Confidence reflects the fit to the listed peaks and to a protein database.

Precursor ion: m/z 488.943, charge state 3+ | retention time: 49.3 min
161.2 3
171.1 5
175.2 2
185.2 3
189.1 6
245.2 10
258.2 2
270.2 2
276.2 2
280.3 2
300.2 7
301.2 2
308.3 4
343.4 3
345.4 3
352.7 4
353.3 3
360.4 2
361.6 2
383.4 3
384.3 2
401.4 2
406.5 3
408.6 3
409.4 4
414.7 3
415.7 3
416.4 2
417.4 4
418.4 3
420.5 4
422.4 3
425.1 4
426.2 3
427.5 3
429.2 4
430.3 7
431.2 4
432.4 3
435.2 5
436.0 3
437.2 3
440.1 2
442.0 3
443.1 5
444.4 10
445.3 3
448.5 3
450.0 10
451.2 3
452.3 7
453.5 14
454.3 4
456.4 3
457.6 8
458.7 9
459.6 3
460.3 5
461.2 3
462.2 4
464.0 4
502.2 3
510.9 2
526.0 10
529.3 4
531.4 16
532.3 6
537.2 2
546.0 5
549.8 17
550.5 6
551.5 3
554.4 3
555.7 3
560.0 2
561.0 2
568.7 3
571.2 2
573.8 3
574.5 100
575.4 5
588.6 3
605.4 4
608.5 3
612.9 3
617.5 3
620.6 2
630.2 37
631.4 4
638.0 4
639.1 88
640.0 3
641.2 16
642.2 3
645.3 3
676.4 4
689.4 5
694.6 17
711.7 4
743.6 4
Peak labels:
ion	m/z
y4	444.4
y5 +S	531.4
y6 +V	630.2
y7 +I	743.6
y9++ +IH[Carbamidomethyl]	526.0
y10++ +P	574.5
y11++ +E	639.1
b2 +ST	189.1
b8-H2O++	458.7
y4 13C	445.3
y5 13C	532.3
y6 13C	631.4
Sequence: STEPIH[Carbamidomethyl]IVSVAVR, probability 0.70
Neutral mass: 1463.807 Da

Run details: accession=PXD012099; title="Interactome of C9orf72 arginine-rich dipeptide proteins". The sample was prepared from Drosophila melanogaster. Sample details: material: brain (adult neurons); genotype: elavGS-driven polyGR (90-100 repeats) with GSTAP tag; treatment: bait: polyGR; extract: tandem affinity purification (GSTAP). The peptides result from digestion with trypsin. Instrument: LTQ Orbitrap Velos; fragmentation: CID. Fragments were measured at unit resolution, so match them within 0.5 m/z.